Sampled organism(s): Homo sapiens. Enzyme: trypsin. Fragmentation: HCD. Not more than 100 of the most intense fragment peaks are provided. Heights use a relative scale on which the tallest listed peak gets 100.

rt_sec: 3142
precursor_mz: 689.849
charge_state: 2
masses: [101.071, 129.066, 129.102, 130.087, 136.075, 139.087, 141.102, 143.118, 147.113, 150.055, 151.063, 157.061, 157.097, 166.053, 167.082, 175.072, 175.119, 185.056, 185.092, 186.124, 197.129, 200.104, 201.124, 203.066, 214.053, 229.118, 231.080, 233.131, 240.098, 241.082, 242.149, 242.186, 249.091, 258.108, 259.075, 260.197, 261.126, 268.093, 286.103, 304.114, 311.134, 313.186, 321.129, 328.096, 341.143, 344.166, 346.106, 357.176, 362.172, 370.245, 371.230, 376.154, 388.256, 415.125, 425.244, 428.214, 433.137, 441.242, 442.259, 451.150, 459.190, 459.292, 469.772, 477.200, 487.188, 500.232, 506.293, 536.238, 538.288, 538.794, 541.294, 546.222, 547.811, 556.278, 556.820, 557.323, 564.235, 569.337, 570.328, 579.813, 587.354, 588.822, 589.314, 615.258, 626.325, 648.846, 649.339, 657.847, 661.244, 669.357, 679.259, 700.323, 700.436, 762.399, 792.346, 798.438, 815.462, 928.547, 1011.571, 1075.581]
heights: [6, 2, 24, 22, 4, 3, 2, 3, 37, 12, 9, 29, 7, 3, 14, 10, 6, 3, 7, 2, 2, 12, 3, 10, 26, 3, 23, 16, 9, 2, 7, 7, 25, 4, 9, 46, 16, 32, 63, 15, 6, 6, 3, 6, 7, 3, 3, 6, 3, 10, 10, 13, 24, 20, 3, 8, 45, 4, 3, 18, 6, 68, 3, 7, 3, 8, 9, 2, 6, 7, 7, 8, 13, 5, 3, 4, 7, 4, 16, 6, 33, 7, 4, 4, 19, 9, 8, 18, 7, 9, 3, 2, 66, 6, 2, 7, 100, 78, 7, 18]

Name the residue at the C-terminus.
Lysine, K.

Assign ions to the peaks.
y1+ = 147.113, y2+ = 260.197, y3+ = 388.256, y4+ = 459.292, y5+ = 587.354, y6+ = 700.436, y7+ = 815.462, y8+ = 928.547, y9+ = 1075.581, y10++ = 588.822, b2+ = 203.066, b3+ = 304.114, b4+ = 451.150, b5+ = 564.235, b6+ = 679.259, b7+ = 792.346, y1-H2O+ = 129.102, y1-NH3+ = 130.087, y2-H2O+ = 242.186, y3-H2O+ = 370.245, y3-NH3+ = 371.230, y5-NH3+ = 570.328, y7-NH3+ = 798.438, y10-CH4SO++ = 556.820, y10-H2O++ = 579.813, b2-H2O+ = 185.056, b3-H2O+ = 286.103, b4-H2O+ = 433.137, b5-CH4SO+ = 500.232, b5-H2O+ = 546.222, b6-CH4SO+ = 615.258, b6-H2O+ = 661.244, a2+ = 175.072, a5+ = 536.238, parent-CH4SO++ = 657.847, int QA = 200.104, int LD-CO = 201.124, int LD = 229.118, int TM(+15.99)-H2O = 231.080, int M(+15.99)L-CO = 233.131, int LQ = 242.149, int TM(+15.99) = 249.091, int M(+15.99)L = 261.126, int LQA = 313.186, int TM(+15.99)L-H2O = 344.166, int DLQ = 357.176, int TM(+15.99)L = 362.172, int M(+15.99)LD = 376.154, int DLQA = 428.214, int TM(+15.99)LD = 477.200, Q immonium = 101.071, y10-CH4SO++ iso1 = 557.323

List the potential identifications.
DSTM(+15.99)LDLQAQLK, probability 99%

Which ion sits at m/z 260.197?
The identity of the m/z 260.197 peak is y2+: the last 2 residues (LK), charge 1+.

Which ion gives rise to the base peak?
m/z: 815.462 | Ion: y7+ | Description: the last 7 residues (DLQAQLK), charge 1+